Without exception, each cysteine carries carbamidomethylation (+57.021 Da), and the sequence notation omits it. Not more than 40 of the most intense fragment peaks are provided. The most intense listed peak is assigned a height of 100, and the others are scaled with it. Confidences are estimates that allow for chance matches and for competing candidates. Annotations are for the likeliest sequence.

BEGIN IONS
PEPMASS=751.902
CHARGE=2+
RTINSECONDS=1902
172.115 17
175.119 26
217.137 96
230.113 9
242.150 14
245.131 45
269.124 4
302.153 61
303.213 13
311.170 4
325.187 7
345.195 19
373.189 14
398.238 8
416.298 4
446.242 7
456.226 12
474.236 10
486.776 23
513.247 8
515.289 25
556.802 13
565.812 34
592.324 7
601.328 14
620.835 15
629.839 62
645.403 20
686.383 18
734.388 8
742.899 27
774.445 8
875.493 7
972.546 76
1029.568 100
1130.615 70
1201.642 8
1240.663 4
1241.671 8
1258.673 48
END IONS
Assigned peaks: 175.119: y_1 +R, 303.213: y_2 +K, 416.298: y_3 +I, 645.403: y_5 +TQ, 774.445: y_6 +E, 875.493: y_7 +T, 972.546: y_8 +P, 486.776: y_8++, 1029.568: y_9 +G, 515.289: y_9++, 1130.615: y_10 +T, 565.812: y_10++, 1201.642: y_11 +A, 601.328: y_11++, 1258.673: y_12 +G, 629.839: y_12++, 686.383: y_13++ +L, 245.131: b_2 +ML, 302.153: b_3 +G, 373.189: b_4 +A, 474.236: b_5 +T, 556.802: y_10-H2O++, 592.324: y_11-H2O++, 1240.663: y_12-H2O, 620.835: y_12-H2O++, 456.226: b_5-H2O, 513.247: b_6-H2O, 217.137: a_2, 345.195: a_4, 446.242: a_5, 742.899: precursor-H2O++, 230.113: TQ internal, 242.150: QI internal
Putative peptide: MLGATGPTETQIKR 0.99
Modified residues: none; Precursor neutral mass: 1501.789 Da; Order taken from the database: T10-Q11

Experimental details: The analysed material came from Homo sapiens. Ion dissociation was performed by HCD.